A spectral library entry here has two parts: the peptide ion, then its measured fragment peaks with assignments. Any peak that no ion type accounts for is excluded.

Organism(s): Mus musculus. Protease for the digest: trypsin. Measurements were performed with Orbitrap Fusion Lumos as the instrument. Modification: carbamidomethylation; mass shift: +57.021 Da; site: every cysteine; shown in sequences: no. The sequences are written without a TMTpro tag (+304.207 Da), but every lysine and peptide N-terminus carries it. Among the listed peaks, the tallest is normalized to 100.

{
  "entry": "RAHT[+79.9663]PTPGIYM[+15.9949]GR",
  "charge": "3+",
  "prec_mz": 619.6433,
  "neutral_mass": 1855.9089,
  "peak_list": [[1380.772,5,"b(10)-H3PO4"],[1217.707,6,"b(9)-H3PO4"],[1030.516,4,"b(6)-H2O"],[1007.497,16,"y(9)"],[950.549,5,"b(6)-H3PO4"],[943.498,53,"y(9)-CH4SO"],[809.401,13,"y(7)"],[752.449,100,"b(4)-H3PO4"],[745.398,27,"y(7)-CH4SO"],[669.412,7,"b(3)"],[648.347,3,"y(6)-CH4SO"],[641.417,8,"a(3)"],[552.816,3,"b(8)-H3PO4²⁺"],[305.214,9,"intact tag"],[231.161,3,"b(1)²⁺"],[175.119,11,"y(1)"],[158.092,3,"y(1)-NH3"],[110.071,5,"H immonium"]]
}
Assignment confidence: 0.99